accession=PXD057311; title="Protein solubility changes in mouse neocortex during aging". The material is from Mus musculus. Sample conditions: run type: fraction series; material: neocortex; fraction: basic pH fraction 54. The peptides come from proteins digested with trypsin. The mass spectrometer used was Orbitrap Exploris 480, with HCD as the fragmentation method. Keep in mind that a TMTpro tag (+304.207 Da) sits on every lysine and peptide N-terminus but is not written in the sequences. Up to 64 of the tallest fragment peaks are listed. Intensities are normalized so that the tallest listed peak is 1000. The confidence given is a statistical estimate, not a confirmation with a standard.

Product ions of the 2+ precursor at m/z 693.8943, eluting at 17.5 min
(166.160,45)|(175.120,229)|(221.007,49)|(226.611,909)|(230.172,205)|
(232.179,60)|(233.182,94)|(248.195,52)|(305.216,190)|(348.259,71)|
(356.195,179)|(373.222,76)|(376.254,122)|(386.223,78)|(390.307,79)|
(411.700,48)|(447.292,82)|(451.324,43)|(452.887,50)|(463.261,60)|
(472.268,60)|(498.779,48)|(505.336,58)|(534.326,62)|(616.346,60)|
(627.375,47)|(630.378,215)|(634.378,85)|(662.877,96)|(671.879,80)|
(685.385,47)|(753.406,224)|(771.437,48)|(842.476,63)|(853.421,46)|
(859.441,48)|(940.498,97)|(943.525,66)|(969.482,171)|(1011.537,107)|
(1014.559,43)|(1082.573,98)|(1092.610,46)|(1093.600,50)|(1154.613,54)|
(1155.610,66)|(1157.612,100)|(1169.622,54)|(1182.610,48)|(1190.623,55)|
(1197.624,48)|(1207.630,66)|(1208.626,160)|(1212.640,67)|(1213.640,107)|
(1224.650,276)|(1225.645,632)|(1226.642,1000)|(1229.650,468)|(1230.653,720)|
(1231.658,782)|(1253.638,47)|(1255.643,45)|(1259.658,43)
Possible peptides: {"LSEHATAPTR": "99%"}
Elemental formula: C53[13C]7H100N16[15N]2O19 | Calculated mass: 1385.7588 Da | Precursor error: +11.0 ppm | Intensity explained: 19% | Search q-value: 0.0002 | Source protein: Deoxyuridine 5'-triphosphate nucleotidohydrolase (Dut, Q9CQ43) | Location: 29-38 | Taxon: Mus musculus | Observed mass: 1385.774 Da | Residues the ladder does not order: P8-T9
Ion assignments:
(166.160,45) none|(175.120,229) y1|(221.007,49) none|(226.611,909) none|(230.172,205) none|
(232.179,60) none|(233.182,94) none|(248.195,52) none|(305.216,190) cleaved tag|(348.259,71) none|
(356.195,179) y3-17|(373.222,76) y3|(376.254,122) none|(386.223,78) none|(390.307,79) a1|
(411.700,48) none|(447.292,82) none|(451.324,43) none|(452.887,50) none|(463.261,60) b6-18(2+)|
(472.268,60) b6(2+)|(498.779,48) b7-18(2+)|(505.336,58) b2|(534.326,62) none|(616.346,60) y6|
(627.375,47) none|(630.378,215) none|(634.378,85) b3|(662.877,96) none|(671.879,80) none|
(685.385,47) prec-17(2+)|(753.406,224) y7|(771.437,48) b4|(842.476,63) b5|(853.421,46) none|
(859.441,48) none|(940.498,97) none|(943.525,66) b6|(969.482,171) y9|(1011.537,107) none|
(1014.559,43) b7|(1082.573,98) none|(1092.610,46) none|(1093.600,50) b8-18|(1154.613,54) none|
(1155.610,66) none|(1157.612,100) none|(1169.622,54) none|(1182.610,48) none|(1190.623,55) none|
(1197.624,48) none|(1207.630,66) none|(1208.626,160) none|(1212.640,67) none|(1213.640,107) none|
(1224.650,276) none|(1225.645,632) none|(1226.642,1000) none|(1229.650,468) none|(1230.653,720) none|
(1231.658,782) none|(1253.638,47) none|(1255.643,45) none|(1259.658,43) none